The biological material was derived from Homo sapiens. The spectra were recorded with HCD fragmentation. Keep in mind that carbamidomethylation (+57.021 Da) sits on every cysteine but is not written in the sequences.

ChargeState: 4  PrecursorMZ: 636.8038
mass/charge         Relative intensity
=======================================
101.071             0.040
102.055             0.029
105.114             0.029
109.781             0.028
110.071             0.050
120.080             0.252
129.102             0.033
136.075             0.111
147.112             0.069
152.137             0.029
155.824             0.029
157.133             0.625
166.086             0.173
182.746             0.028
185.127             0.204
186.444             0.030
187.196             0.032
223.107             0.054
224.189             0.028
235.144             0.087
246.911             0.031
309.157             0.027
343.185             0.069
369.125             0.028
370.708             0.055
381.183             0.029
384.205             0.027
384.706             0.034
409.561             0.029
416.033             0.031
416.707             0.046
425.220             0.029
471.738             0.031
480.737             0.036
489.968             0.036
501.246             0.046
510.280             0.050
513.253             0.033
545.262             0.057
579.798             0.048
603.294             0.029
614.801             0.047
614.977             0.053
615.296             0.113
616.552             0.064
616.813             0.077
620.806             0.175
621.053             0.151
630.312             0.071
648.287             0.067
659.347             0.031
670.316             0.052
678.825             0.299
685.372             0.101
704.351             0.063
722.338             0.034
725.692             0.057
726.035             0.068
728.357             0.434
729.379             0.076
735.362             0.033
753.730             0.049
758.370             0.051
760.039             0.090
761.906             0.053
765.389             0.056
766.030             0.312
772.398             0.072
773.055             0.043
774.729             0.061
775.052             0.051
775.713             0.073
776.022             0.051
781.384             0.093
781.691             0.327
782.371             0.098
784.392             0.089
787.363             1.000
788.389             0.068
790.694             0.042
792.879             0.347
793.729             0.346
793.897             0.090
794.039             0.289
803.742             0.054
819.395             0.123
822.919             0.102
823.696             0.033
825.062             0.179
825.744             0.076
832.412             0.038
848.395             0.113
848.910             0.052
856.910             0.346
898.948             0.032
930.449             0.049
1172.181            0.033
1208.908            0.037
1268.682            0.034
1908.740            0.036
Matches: {"ALSRQEM(ox)QEVQSSRSGRGGNFGF": "confident, 99%"}
Modifications: oxidation on M7 | Formula: C104H166N36O37S | Error: -2.9 ppm | Share of listed intensity explained: 50% | Bond coverage: 12 of 22 | Source protein: Heterogeneous nuclear ribonucleoproteins A2/B1 (HNRNPA2B1, P22626) | Species: Homo sapiens | Neutral mass: 2543.186 Da
Ions assigned:
787.36 → y21+++
157.13 → a2
728.36 → y14++
792.88 → y15++
856.91 → y16++
678.83 → y13++
120.08 → imm F
185.13 → b2
825.06 → y22+++
620.81 → parent-CH4SO++++
166.09 → y1
621.05 → parent-CH4SO++++ M+1
848.40 → y16-NH3++
685.37 → b6
343.19 → b6++
725.69 → b20+++
545.26 → b9++
223.11 → y2
670.32 → y13-NH3++
614.80 → y12++
416.71 → b7++
501.25 → SRQE internal
101.07 → imm Q
832.41 → b7
480.74 → b8++
381.18 → y11+++
102.06 → imm E